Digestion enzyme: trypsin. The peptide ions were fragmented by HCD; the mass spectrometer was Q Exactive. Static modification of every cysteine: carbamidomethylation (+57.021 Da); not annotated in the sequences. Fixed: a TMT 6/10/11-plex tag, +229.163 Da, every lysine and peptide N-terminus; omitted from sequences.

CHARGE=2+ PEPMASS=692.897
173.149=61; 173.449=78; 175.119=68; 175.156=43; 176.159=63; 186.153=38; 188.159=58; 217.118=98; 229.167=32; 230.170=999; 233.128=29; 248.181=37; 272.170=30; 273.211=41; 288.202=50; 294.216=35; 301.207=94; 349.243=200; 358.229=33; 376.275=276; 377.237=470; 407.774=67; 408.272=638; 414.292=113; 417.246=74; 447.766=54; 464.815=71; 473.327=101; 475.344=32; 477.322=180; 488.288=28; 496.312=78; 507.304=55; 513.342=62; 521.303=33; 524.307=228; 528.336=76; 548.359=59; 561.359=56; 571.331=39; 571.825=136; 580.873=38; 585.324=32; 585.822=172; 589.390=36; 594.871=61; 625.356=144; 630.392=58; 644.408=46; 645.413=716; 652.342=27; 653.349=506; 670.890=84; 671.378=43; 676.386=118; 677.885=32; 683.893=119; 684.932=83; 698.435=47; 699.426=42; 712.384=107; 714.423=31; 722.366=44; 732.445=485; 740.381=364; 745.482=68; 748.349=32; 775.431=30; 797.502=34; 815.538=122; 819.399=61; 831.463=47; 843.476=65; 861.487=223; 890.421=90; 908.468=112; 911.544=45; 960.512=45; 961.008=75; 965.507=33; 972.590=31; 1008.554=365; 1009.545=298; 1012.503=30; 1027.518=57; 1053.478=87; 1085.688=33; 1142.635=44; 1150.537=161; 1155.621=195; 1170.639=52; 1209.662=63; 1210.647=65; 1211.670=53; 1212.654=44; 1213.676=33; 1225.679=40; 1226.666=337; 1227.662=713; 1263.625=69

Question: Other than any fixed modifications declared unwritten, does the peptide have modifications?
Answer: No, there is none to report.

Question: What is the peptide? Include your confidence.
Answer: FFESPATK, firm, 99%

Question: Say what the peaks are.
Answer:
y1+: 376.275
y2+: 477.322
y3+: 548.359
y4+: 645.413
y5+: 732.445
y6+: 861.487
y7+: 1008.554
b1+: 377.237
b2+: 524.307
b3+: 653.349
b4+: 740.381
b6+: 908.468
y6-H2O+: 843.476
b4-H2O+: 722.366
a1+: 349.243
a2+: 496.312
a3+: 625.356
a4+: 712.384
prec-H2O++: 683.893
intact tag: 230.170

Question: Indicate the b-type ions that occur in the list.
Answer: b1, b2, b3, b4 and b6.